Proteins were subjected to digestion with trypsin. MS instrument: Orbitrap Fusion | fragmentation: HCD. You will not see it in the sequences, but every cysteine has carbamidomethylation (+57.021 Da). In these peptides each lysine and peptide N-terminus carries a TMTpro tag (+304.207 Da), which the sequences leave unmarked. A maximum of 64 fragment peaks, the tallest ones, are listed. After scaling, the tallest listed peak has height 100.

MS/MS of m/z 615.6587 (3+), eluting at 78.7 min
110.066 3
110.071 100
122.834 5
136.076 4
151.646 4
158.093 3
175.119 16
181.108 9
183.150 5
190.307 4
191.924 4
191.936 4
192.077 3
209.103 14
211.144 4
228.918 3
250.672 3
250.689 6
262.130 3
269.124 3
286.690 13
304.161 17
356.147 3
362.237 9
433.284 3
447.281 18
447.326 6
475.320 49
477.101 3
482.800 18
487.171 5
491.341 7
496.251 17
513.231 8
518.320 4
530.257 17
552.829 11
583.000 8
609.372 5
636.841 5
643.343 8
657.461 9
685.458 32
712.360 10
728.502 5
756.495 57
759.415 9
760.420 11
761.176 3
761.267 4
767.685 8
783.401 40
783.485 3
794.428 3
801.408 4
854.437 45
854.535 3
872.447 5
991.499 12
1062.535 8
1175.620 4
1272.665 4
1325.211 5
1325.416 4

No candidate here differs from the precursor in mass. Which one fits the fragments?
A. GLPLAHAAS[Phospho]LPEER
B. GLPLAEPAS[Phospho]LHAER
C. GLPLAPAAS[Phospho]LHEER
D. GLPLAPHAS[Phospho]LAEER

Answer: A

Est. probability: 99%
Labelled peaks: 110.071 immonium H | 158.093 y1-NH3 | 175.119 y1 | 181.108 AH-CO internal | 183.150 LP-CO internal | 209.103 AH internal | 211.144 LP internal | 304.161 y2 | 356.147 PEE internal | 362.237 b1 | 447.281 b6 2+ | 447.326 a2 | 475.320 b2 | 482.800 b7 2+ | 496.251 y9-H3PO4 2+ | 513.231 y4-NH3 | 518.320 b8 2+ | 530.257 y4 | 552.829 b9-H3PO4 2+ | 583.000 precursor-H3PO4 3+ | 609.372 b10-H3PO4 2+ | 636.841 y12-H3PO4 2+ | 643.343 y5 | 657.461 a4 | 685.458 b4 | 712.360 y6-H3PO4 | 728.502 a5 | 756.495 b5 | 783.401 y7-H3PO4 | 854.437 y8-H3PO4 | 991.499 y9-H3PO4 | 1062.535 y10-H3PO4 | 1175.620 y11-H3PO4 | 1272.665 y12-H3PO4